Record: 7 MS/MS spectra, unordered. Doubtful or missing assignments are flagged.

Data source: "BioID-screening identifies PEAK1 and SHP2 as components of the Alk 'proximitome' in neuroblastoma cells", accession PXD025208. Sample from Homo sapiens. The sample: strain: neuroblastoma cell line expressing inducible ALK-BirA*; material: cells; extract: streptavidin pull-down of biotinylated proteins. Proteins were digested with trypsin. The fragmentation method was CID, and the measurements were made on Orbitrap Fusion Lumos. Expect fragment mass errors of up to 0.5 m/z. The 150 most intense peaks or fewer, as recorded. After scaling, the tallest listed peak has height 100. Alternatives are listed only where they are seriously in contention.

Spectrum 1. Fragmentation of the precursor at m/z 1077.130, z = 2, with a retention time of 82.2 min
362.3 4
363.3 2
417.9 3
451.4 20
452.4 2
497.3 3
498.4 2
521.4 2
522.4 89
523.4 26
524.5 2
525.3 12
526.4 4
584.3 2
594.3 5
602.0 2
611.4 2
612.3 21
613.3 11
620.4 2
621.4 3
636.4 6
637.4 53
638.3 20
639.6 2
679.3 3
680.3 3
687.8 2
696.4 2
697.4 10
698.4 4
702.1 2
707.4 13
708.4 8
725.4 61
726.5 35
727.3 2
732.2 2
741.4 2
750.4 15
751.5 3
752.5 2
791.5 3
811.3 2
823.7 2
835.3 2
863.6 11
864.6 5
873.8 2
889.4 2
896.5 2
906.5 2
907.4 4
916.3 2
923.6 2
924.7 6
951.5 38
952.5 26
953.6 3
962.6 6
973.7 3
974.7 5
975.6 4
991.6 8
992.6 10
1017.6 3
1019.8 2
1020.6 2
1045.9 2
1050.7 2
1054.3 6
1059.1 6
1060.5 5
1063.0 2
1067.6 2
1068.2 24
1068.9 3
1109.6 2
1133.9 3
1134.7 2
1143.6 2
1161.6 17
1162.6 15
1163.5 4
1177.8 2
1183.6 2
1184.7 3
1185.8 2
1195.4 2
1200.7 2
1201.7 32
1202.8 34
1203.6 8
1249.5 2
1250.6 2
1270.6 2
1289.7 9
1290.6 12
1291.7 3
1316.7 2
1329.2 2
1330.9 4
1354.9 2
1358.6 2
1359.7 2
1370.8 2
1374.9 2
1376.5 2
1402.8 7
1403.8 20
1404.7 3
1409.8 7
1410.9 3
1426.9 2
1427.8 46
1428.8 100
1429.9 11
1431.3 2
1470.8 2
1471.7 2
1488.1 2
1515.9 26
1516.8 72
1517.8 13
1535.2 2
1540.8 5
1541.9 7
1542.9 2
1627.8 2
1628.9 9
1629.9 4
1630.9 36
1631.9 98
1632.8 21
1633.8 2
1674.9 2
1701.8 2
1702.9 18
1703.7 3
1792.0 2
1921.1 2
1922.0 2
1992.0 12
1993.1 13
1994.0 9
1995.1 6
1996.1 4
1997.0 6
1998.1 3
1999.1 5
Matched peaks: no assignments
Rank 1: no confident match
Neutral mass: 2152.245 Da

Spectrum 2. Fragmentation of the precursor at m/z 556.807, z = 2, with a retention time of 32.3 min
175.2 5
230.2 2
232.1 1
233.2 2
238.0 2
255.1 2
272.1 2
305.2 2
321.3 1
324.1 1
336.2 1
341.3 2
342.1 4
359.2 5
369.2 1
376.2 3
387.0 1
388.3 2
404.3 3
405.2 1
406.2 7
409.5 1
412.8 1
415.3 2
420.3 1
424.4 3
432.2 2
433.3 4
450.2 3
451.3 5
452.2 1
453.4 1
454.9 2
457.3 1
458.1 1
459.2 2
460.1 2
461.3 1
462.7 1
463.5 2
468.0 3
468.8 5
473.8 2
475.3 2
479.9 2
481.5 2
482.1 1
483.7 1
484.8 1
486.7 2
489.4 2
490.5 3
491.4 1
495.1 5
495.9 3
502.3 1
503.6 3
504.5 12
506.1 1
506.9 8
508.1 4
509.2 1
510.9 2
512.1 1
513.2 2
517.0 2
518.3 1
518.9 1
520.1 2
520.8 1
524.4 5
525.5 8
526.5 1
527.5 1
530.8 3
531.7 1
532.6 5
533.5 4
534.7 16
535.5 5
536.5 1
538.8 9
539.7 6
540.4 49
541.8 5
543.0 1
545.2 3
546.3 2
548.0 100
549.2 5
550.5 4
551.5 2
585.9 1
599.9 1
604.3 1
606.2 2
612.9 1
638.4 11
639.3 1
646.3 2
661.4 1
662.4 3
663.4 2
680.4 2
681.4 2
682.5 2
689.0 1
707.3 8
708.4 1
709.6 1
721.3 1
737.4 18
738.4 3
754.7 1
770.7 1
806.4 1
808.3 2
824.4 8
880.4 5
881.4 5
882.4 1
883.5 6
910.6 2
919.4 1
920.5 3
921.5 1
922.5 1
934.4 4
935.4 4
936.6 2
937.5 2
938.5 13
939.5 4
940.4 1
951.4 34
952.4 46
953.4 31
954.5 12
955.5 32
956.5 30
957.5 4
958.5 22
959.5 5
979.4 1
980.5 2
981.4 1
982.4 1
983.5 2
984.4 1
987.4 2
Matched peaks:
175.2	y1
359.2	y3-NH3
376.2	y3
406.2	b1
475.3	y4
548.0	parent-H2O(2+)
638.4	b3
639.3	b3+i
707.3	y6
708.4	y6+i
737.4	b4
738.4	b4+i
824.4	b5
920.5	b6-H2O
921.5	b6-H2O+i
938.5	b6
939.5	b6+i
Rank 1: (tmtpro)-TTMVSNR - leaning, 75%; else none of these - doubtful, 25%
Neutral mass: 1111.599 Da

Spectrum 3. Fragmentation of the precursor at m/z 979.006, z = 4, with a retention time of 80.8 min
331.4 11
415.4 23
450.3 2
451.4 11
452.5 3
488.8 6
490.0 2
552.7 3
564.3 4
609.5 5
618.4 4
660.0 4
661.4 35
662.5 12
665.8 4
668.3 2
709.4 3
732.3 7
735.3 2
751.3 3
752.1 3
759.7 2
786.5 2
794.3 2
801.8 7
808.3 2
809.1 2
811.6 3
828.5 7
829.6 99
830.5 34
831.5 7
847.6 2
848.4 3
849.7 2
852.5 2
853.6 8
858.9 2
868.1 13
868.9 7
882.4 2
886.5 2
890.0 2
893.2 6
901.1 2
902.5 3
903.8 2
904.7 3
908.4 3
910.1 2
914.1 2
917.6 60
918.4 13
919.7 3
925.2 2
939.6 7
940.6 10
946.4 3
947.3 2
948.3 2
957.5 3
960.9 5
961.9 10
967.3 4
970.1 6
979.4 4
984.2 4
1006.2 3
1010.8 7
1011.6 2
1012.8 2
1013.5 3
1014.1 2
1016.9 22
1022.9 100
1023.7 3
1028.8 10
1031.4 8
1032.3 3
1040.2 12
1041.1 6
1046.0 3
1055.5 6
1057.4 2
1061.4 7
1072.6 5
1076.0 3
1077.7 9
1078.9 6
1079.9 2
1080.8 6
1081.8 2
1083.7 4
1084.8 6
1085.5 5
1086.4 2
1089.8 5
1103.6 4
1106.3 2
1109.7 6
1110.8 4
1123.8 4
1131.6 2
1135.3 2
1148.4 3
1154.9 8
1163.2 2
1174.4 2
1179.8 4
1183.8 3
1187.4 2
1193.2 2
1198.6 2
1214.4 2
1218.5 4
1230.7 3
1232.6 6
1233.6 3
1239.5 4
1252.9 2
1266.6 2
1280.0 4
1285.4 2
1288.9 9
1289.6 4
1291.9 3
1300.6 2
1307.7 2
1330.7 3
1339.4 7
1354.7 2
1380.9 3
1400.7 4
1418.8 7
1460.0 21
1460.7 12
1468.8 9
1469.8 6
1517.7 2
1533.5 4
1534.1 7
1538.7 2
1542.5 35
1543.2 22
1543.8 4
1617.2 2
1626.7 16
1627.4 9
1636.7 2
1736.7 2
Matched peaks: no assignments
Rank 1: no peptide assigned
Neutral mass: 3911.995 Da

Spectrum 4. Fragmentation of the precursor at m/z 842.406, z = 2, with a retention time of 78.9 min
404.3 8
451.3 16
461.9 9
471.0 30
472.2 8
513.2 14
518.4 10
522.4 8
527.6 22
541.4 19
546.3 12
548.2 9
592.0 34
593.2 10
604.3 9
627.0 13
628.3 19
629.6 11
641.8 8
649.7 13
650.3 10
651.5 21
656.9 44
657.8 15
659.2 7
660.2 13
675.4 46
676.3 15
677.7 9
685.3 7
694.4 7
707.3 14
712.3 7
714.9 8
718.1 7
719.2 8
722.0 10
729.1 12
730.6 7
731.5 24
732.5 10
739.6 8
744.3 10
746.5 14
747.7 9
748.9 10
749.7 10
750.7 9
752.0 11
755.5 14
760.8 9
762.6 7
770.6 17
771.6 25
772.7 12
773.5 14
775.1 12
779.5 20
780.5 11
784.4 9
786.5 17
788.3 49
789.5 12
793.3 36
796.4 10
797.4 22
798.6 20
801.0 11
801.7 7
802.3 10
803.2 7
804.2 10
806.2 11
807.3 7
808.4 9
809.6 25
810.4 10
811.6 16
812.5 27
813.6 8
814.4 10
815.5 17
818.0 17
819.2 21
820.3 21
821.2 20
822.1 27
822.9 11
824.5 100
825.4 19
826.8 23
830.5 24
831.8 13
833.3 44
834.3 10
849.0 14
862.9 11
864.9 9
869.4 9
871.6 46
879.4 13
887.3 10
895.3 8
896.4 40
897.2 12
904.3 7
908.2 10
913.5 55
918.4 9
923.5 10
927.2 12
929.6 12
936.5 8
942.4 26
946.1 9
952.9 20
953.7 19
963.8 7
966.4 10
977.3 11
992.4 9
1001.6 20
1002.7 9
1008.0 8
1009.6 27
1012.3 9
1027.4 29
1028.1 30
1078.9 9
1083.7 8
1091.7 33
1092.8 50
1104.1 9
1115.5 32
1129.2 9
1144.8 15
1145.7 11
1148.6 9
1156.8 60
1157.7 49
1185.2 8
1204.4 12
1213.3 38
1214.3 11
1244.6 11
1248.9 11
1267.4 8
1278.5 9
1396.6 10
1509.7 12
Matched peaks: no assignments
Rank 1: no confident match
Neutral mass: 1682.797 Da

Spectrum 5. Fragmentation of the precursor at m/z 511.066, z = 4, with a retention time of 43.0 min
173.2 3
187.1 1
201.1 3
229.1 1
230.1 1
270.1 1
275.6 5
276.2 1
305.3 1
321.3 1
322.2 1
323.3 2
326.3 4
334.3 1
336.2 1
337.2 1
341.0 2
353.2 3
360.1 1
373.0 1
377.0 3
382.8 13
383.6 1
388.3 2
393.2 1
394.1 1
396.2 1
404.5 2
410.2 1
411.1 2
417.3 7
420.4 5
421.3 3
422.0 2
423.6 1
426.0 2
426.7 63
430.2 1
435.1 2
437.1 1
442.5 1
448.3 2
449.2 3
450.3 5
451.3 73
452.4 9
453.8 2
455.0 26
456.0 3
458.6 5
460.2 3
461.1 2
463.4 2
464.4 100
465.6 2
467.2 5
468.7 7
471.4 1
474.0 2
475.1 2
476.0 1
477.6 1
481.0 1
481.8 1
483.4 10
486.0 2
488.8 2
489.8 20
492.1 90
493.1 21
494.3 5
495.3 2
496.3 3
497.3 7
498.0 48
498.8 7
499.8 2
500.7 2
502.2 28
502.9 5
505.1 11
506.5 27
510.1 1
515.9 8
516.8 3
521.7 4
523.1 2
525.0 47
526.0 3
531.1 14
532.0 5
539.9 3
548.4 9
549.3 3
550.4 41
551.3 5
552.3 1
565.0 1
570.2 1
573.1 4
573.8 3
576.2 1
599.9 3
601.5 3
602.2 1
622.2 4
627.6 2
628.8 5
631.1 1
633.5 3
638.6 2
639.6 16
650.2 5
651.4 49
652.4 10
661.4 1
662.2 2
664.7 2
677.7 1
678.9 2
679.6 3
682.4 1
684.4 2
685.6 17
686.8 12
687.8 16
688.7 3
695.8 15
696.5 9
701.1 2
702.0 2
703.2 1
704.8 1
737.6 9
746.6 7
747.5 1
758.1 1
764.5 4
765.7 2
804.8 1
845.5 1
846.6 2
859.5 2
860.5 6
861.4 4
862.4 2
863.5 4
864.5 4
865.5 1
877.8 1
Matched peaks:
426.7	b6(3+)
451.3	y1
452.4	y1+i
464.4	b7(3+)
498.0	b8(3+)
531.1	b9(3+)
550.4	y2
551.3	y2+i
639.6	b6(2+)
651.4	y3
652.4	y3+i
695.8	b7(2+)
737.6	b1 or b8-H2O(2+)
764.5	y4
765.7	y4+i
Rank 1: (tmtpro)-K(tmtpro)AHSNMLTVK(tmtpro) - fairly confident, 95%
Mods: a TMTpro tag on the N-terminus, a TMTpro tag on K1 and a TMTpro tag on K10 | Monoisotopic mass: 2040.2336 Da | Neutral mass: 2040.235 Da

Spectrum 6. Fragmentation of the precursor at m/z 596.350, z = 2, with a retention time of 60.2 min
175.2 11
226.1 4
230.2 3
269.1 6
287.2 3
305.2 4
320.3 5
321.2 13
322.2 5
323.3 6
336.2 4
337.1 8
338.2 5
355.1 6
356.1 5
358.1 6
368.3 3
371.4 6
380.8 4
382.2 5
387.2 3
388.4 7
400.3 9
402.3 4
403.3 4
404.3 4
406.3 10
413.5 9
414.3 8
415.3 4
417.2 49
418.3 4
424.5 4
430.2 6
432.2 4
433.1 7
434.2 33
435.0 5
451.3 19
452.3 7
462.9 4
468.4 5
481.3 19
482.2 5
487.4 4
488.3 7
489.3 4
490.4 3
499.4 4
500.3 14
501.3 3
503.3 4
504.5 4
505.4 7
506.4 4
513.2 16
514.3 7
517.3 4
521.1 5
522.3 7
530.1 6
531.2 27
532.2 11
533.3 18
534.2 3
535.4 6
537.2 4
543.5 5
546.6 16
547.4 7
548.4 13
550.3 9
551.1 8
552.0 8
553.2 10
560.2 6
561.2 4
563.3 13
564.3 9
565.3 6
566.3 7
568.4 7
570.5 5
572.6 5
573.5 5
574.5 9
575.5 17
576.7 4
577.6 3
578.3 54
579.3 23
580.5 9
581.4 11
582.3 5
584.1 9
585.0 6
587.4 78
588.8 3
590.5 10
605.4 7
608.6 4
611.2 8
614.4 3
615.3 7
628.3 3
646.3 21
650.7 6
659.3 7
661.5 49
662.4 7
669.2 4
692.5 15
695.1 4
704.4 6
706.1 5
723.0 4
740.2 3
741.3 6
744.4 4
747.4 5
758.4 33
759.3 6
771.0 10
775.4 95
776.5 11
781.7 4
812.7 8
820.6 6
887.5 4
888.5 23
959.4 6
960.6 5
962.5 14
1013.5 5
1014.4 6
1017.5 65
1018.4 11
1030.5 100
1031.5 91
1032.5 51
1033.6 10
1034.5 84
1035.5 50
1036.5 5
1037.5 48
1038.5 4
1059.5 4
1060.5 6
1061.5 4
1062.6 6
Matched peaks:
175.2	y1
400.3	y3-NH3
406.3	a1
417.2	y3
418.3	y3+i
434.2	b1
435.0	b1+i
533.3	b2
534.2	b2+i
587.4	parent-H2O(2+)
628.3	b3-H2O
646.3	b3
659.3	y5
758.4	y6
759.3	y6+i
775.4	b4
776.5	b4+i
888.5	b5
1017.5	b6
1018.4	b6+i
Rank 1: (tmtpro)-EVLELER - leaning, 80%; else none of these - doubtful, 20%
Neutral mass: 1190.685 Da

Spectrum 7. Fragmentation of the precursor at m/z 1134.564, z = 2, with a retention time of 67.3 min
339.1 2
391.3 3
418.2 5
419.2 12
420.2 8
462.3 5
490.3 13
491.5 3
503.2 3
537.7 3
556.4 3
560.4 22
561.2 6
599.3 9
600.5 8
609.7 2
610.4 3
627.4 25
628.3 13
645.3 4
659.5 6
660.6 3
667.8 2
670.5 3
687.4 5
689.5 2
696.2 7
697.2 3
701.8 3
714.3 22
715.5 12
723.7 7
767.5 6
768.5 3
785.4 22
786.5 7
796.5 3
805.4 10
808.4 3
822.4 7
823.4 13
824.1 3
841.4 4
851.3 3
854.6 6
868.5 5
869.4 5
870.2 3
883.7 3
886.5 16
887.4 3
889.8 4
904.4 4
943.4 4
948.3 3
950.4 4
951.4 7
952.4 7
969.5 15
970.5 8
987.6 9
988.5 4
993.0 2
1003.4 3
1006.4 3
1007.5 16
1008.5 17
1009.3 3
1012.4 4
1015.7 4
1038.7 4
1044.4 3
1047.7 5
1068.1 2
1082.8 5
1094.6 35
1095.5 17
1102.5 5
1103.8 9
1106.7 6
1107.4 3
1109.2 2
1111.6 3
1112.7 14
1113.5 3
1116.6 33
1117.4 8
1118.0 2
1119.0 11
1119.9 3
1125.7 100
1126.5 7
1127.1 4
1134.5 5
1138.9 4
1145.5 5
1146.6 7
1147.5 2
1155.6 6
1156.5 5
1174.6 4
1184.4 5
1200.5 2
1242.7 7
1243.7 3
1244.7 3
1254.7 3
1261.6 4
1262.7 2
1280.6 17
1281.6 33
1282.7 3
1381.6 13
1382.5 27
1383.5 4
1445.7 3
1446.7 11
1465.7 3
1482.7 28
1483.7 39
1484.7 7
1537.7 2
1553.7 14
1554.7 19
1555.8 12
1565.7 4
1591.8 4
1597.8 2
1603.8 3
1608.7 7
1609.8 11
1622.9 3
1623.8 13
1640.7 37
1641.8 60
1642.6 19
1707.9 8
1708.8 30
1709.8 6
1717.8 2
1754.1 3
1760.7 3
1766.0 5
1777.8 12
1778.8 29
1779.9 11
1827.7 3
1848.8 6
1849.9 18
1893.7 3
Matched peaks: no assignments
Rank 1: unassigned
Neutral mass: 2267.113 Da